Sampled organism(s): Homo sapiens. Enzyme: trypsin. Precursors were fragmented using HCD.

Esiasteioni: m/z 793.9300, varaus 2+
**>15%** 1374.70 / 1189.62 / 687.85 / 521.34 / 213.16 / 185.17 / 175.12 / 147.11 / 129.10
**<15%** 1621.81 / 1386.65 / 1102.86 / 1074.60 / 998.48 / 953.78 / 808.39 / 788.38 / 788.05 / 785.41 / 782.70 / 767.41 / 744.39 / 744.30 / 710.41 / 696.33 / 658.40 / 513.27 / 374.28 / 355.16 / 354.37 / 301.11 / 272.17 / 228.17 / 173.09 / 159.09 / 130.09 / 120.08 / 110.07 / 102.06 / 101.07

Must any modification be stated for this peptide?
None.

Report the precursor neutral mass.
1585.845 Da, obtained as 2 × (m/z − 1.00728).

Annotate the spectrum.
| m/z | ion |
|---|---|
| 101.07 | immonium Q |
| 102.06 | immonium E |
| 110.07 | immonium H |
| 120.08 | immonium F |
| 129.10 | y1-H2O |
| 130.09 | y1-NH3 |
| 147.11 | y1 |
| 185.17 | a2 |
| 213.16 | b2 |
| 228.17 | y2-H2O |
| 301.11 | internal-GQD |
| 374.28 | y3 |
| 513.27 | b5 |
| 521.34 | y4 |
| 658.40 | y5 |
| 687.85 | y12²⁺ |
| 744.39 | y13²⁺ |
| 785.41 | prec-NH3²⁺ |
| 1074.60 | y9 |
| 1189.62 | y10 |
| 1374.70 | y12 |

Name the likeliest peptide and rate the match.
VIGQDSSEIHFKVK
Reliability: very strong, 99%
Could also be: -

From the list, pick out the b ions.
b2 and b5.

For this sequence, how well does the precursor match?
The theoretical m/z is 793.9305, which gives an error of -0.6 ppm.

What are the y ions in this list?
y1, y3, y4, y5, y9, y10, y12 and y13.

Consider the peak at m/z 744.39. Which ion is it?
The ion at m/z 744.39 is y13²⁺, corresponding to the last 13 residues (IGQDSSEIHFKVK), charge 2+.